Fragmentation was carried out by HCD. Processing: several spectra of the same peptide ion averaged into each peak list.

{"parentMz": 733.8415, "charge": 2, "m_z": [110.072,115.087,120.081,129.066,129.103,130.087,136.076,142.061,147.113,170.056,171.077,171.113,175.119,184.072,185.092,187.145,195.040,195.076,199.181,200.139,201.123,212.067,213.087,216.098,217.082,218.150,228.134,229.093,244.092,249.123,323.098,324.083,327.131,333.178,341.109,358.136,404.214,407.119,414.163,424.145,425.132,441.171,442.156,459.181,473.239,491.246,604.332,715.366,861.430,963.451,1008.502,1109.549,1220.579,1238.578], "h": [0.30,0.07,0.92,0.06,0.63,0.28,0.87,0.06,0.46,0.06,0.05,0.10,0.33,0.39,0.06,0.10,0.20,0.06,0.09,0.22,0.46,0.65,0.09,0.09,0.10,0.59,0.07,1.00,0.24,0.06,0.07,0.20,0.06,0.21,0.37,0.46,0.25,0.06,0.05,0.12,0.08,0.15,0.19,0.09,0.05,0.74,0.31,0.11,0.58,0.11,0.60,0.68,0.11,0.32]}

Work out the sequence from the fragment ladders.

The precursor at m/z 733.8415, charge 2+, has a neutral mass of 1465.668 Da.

The y ions, taken from the C-terminus, build up from water plus a proton (19.018):
y1 147.113: +128.095 = K
y2 218.150: +71.037 = A
y3 333.178: +115.028 = D
y4 404.214: +71.036 = A
y5 491.246: +87.032 = S
y6 604.332: +113.086 = L/I
y8 861.430: +257.098 = a gap that could be A + W, or E + Q
y9 1008.502: +147.072 = F
y10 1109.549: +101.047 = T
Intact peptide (MH+) less the final y ion: 357.13 = a gap (residues unknown)

The b ions, taken from the N-terminus, build up from a proton (1.007):
b2 229.093: +228.086 = a gap that could be M + P, or N + N
b3 358.136: +129.043 = E
b4 459.181: +101.045 = T

Sequence with mass gaps: [228.086]ETF[257.098]LSADAK. L stands for leucine or isoleucine, which have the same mass.

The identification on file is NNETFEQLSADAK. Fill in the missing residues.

228.086 = NN (calculated 228.086)
257.098 = EQ (calculated 257.101)
The whole peptide comes to 1465.669 Da, against 1465.668 measured.

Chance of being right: 0.99
Peak identities: 147.113 = y1, 218.150 = y2, 333.178 = y3, 404.214 = y4, 491.246 = y5, 604.332 = y6, 861.430 = y8, 1008.502 = y9, 1109.549 = y10, 229.093 = b2, 358.136 = b3, 459.181 = b4, 129.103 = y1-18, 130.087 = y1-17, 200.139 = y2-18, 201.123 = y2-17, 473.239 = y5-18, 715.366 = y7-17, 1220.579 = y11-18, 212.067 = b2-17, 341.109 = b3-17, 441.171 = b4-18, 442.156 = b4-17, 216.098 = int(NE-28), 244.092 = int(NE), 249.123 = int(TF), 120.081 = imm. F